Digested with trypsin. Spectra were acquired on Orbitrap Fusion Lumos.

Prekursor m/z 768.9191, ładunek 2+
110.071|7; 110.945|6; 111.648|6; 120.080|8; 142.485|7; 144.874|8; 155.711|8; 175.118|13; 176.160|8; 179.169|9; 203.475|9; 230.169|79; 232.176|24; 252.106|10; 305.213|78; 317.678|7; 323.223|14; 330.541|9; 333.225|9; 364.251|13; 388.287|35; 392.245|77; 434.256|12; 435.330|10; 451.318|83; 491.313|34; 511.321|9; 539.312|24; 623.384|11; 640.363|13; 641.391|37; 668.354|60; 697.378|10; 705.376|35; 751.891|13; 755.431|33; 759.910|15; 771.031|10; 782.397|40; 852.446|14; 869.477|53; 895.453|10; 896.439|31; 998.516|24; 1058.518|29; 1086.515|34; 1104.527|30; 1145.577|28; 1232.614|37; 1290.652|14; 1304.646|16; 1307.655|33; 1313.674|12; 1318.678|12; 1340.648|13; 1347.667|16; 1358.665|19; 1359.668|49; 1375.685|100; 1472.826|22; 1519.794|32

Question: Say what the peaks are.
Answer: 451.318 (y1) | 641.391 (y2) | 755.431 (y3) | 869.477 (y4) | 998.516 (y5) | 1145.577 (y6) | 392.245 (b1) | 539.312 (b2) | 668.354 (b3) | 782.397 (b4) | 896.439 (b5) | 1086.515 (b6) | 623.384 (y2-H2O) | 852.446 (y4-NH3) | 364.251 (a1) | 511.321 (a2) | 640.363 (a3) | 1058.518 (a6) | 759.910 (parent-H2O^2) | 120.080 (imm(F)) | 305.213 (tag ion)

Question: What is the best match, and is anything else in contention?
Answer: (tmtpro)-SFENNW(kyn)K(tmtpro), high, 90%

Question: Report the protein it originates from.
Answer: ATP-dependent 6-phosphofructokinase, liver type (Pfkl, P12382), residues 377 to 383.

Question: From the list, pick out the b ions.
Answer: b1, b2, b3, b4, b5 and b6.

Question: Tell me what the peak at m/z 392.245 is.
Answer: m/z 392.245: b1, the first residue (S), charge 1+.

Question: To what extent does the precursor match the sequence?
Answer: That is an error of +0.5 ppm, since the calculated m/z is 768.9187.